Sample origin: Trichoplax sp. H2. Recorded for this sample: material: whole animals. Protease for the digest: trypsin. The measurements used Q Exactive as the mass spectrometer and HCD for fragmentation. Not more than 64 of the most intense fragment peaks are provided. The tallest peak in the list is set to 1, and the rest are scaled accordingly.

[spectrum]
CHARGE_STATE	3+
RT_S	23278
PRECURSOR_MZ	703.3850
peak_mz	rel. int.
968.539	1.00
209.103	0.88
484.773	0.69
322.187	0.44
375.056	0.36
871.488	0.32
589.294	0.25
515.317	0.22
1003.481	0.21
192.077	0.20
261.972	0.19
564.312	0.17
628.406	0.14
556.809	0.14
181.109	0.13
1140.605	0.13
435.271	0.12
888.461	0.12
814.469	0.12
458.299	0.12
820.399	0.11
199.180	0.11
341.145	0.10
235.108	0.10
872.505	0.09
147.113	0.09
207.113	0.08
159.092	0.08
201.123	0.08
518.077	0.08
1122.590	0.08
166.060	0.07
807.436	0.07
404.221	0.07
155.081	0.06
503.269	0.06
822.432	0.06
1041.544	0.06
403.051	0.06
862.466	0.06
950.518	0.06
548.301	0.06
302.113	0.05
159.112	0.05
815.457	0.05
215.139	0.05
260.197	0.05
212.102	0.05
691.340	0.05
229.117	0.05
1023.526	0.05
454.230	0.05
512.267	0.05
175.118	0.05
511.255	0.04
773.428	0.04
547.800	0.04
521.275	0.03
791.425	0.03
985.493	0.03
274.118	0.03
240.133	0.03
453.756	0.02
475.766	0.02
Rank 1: AHIIEKDFSVPGGELGPTLK [99%]
Precursor mass error: +0.9 ppm; Bond coverage: 14 of 19; Protein match: long-chain-fatty-acid--CoA ligase (TRIADDRAFT_49993, B3RRR3)
Fragment ions:
147.113  y1
155.081  int PG
181.109  a2
207.113  int FS-CO
209.103  b2
212.102  int PGG
215.139  int TL
235.108  int FS
260.197  y2
322.187  b3
341.145  int PGGE
404.221  b7++
435.271  b4
454.230  int PGGEL
458.299  y4
475.766  y10-H2O++
484.773  y10++
512.267  b9-H2O++
515.317  y5
521.275  b9++
564.312  b5
628.406  y6
807.436  b7
814.469  y8
871.488  y9
950.518  y18++
968.539  y10
1023.526  b9-H2O
1041.544  b9
1122.590  b10-H2O
1140.605  b10